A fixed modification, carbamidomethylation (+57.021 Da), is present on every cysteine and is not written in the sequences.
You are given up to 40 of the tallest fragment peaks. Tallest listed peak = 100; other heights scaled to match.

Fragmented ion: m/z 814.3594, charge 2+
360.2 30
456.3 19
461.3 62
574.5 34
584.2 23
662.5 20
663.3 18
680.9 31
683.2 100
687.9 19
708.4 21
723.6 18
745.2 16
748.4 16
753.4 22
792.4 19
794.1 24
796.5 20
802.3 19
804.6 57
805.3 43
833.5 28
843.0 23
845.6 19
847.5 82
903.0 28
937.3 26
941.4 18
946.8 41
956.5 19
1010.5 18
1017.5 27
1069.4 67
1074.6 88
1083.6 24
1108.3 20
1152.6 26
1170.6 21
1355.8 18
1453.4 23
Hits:
* S(+79.97)ADAEGAVCLLTGGAR - 99%
PTMs: phosphorylation on S1
Molecular formula: C62H107N20O27PS
Calculated mass: 1626.7073 Da
Precursor error: -1.9 ppm
Explained intensity: 57%
Bonds covered: 8 of 15
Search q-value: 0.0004
Residues whose order the peaks leave open: S1-E5, G13-R16
Interpreted peaks:
360.2 30 [y4]
456.3 19 [b5-H3PO4]
461.3 62 [y5]
574.5 34 [y6]
584.2 23 [b7-H3PO4]
662.5 20 [?]
663.3 18 [?]
680.9 31 [?]
683.2 100 [b8-H3PO4]
687.9 19 [?]
708.4 21 [?]
723.6 18 [?]
745.2 16 [?]
748.4 16 [?]
753.4 22 [a8]
792.4 19 [?]
794.1 24 [?]
796.5 20 [?]
802.3 19 [?]
804.6 57 [?]
805.3 43 [precursor-H2O^2]
833.5 28 [?]
843.0 23 [?]
845.6 19 [?]
847.5 82 [y8]
903.0 28 [?]
937.3 26 [?]
941.4 18 [b9]
946.8 41 [y9]
956.5 19 [b10-H3PO4]
1010.5 18 [?]
1017.5 27 [y10]
1069.4 67 [b11-H3PO4]
1074.6 88 [y11]
1083.6 24 [?]
1108.3 20 [?]
1152.6 26 [?]
1170.6 21 [b12-H3PO4]
1355.8 18 [b15-H3PO4]
1453.4 23 [?]

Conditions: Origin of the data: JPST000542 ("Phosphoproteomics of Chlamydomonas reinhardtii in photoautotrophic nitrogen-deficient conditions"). Conditions of this sample: organism: Chlamydomonas reinhardtii; material: cells; genotype: wild type; medium: photoautotrophic, nitrogen-deficient, air with 5% CO2. The protease here was trypsin. Instrument: LTQ Orbitrap. Low-resolution MS/MS; allow 0.5 m/z on fragment masses.